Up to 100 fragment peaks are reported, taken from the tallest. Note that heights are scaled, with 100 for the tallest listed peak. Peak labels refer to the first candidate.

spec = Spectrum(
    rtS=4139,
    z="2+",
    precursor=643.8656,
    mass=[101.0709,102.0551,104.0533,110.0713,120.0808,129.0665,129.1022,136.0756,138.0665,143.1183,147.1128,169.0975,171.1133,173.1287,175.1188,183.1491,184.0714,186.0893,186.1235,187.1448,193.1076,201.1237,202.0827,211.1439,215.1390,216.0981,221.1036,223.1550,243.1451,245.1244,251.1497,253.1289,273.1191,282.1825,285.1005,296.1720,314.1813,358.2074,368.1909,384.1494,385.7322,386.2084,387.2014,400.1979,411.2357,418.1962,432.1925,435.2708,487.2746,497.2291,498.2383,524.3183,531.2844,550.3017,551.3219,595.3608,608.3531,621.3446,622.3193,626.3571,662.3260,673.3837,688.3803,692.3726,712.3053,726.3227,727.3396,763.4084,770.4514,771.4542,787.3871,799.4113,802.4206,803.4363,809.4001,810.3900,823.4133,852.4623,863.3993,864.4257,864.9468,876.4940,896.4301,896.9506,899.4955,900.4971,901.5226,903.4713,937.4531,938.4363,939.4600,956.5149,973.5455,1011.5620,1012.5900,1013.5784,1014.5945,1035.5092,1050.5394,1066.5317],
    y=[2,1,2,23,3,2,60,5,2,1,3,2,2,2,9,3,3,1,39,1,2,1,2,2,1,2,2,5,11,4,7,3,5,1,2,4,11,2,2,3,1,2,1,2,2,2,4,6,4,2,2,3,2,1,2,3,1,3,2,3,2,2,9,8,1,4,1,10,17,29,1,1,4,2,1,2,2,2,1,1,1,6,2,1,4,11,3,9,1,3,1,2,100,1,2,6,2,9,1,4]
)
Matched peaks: a2 101.0709; Imm-F 120.0808; b2 129.0665; y1 175.1188; b3 186.0893; GGK internal 243.1451; PLA internal 282.1825; b4-H2O 296.1720; b4 314.1813; b5 411.2357; y3 435.2708; y9(2+) 487.2746; b6 524.3183; y4 550.3017; y10(2+) 551.3219; b7 595.3608; y12(2+) 608.3531; y5 621.3446; y6 692.3726; y7 763.4084; b10 852.4623; y8 876.4940; y9-NH3 956.5149; y9 973.5455
Potential peptides:
- AGGKPLAAADFLR - 0.99
Modifications: none
Formula: C58H95N17O16
Explained intensity: 36%
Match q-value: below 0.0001
Residues whose order the peaks leave open: F11-L12
Apparently also in the isolation window: HM(+15.99)GLVGDHYTNPMTLAR [z=3] - b2 285.1005; y6 688.3803; b7 726.3227; y7 802.4206; y8 903.4713; y9 1066.5317

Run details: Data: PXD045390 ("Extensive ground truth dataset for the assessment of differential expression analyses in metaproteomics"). Proteins were cut into peptides with trypsin. The spectra come from Orbitrap Exploris 480, and fragmentation was by HCD.